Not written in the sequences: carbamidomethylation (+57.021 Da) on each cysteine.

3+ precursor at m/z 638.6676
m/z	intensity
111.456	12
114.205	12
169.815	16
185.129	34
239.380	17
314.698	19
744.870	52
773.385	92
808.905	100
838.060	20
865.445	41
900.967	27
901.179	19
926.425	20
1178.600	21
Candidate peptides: {"LALAGPQLRPEMSYPDR": "strong, 90%"}
Mods: none
Elemental formula: C84H136N24O25S
Share of listed intensity explained: 69%
Backbone bonds with an ion: 5 of 16
Source protein: Arginine-glutamic acid dipeptide repeats protein (RERE, Q9P2R6)
Observed mass: 1912.981 Da
Ions assigned:
- y12++, 744.870
- y13++, 773.385
- y14++, 808.905
- y15++, 865.445
- y16++, 900.967
- b2, 185.129

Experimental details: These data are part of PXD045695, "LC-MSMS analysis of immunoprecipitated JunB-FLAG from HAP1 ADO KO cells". This one is from Homo sapiens. Recorded for this sample: strain: HAP1; material: cells; genotype: ADO knockout, transfected with JUNB-FLAG plasmid; health: chronic myelogenous leukemia derived cell line; treatment: non-targeting control siRNA; dose: 25 nM siRNA; medium: IMDM; extract: JUNB-FLAG immunoprecipitation (Flag-Trap), Arg-C digest. The spectra come from Orbitrap Eclipse, and fragmentation was by HCD.